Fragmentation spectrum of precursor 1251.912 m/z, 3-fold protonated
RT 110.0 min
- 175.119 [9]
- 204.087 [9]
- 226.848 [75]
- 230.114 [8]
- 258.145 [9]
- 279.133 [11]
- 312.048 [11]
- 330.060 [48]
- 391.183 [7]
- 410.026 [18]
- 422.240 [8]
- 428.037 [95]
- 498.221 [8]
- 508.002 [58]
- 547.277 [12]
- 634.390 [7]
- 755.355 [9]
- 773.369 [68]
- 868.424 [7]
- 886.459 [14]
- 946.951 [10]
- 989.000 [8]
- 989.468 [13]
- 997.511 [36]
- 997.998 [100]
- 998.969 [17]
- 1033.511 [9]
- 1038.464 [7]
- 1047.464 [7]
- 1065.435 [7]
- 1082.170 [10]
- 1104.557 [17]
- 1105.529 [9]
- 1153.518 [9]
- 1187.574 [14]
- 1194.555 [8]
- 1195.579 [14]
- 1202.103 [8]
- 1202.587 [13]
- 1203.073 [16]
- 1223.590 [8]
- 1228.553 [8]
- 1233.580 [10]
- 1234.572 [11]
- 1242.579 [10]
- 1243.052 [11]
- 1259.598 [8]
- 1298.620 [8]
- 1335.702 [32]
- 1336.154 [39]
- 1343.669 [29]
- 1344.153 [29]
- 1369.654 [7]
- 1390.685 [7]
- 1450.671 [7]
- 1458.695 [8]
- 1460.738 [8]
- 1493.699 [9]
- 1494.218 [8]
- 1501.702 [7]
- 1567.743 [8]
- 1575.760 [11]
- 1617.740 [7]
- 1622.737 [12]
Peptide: no peptide assigned
Measured neutral mass: 3752.714 Da

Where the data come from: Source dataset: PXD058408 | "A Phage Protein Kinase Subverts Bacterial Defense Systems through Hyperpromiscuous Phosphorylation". In terms of species, the sample is from Escherichia coli. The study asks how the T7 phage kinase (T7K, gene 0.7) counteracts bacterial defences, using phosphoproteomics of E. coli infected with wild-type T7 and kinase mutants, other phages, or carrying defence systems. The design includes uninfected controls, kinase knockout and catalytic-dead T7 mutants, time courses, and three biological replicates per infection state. Sample details: material: cells. The digesting enzyme was trypsin. Tandem mass spectra were obtained by HCD.